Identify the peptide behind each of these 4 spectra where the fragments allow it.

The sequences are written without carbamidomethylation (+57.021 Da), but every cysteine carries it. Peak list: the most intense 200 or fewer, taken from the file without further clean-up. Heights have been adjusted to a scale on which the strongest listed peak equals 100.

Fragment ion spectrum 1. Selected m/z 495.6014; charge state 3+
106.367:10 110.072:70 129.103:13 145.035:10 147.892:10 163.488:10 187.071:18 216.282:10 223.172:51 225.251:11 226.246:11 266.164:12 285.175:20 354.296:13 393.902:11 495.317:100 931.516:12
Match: KPQDIGSMPDIKR, 0.50; alternatively other, 0.50
Ions assigned:
266.16  y4^2+

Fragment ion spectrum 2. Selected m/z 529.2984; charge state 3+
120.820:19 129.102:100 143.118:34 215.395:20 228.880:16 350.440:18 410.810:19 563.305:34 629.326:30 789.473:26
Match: AVSKENPAIITDSIK, 0.60; alternatively other, 0.40
Ions assigned:
129.10  y1-18
143.12  a2
563.31  y5
629.33  b6
789.47  y7

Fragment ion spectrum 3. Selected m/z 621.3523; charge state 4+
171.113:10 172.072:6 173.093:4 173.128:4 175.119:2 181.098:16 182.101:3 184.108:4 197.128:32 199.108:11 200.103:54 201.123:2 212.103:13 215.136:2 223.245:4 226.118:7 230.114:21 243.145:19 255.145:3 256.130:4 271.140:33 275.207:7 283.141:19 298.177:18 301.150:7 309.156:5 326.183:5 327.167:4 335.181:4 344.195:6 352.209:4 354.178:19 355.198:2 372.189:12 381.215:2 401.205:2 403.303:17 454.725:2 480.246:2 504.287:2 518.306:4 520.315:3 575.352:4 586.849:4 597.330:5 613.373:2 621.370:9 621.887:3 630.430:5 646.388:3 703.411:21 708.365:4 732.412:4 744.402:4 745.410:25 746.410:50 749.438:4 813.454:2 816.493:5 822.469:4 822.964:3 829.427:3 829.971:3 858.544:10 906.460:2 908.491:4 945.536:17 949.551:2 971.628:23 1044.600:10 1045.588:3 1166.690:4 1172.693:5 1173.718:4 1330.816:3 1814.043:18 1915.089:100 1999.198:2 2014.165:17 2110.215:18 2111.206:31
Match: not identified

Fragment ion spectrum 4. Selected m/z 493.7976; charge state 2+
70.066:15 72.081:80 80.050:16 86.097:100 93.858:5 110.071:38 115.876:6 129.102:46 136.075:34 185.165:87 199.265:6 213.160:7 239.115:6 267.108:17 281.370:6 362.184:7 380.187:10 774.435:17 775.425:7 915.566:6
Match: no confident match

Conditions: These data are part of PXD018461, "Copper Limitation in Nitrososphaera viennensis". Organism of origin: Nitrososphaera viennensis EN76. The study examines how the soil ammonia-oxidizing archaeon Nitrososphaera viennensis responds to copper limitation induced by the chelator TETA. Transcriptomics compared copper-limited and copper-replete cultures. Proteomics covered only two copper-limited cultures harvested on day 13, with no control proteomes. Protease: trypsin. Instrument for these spectra: Q Exactive Plus. Fragment m/z values are singly charged equivalents where a charge could be assigned, and as recorded otherwise.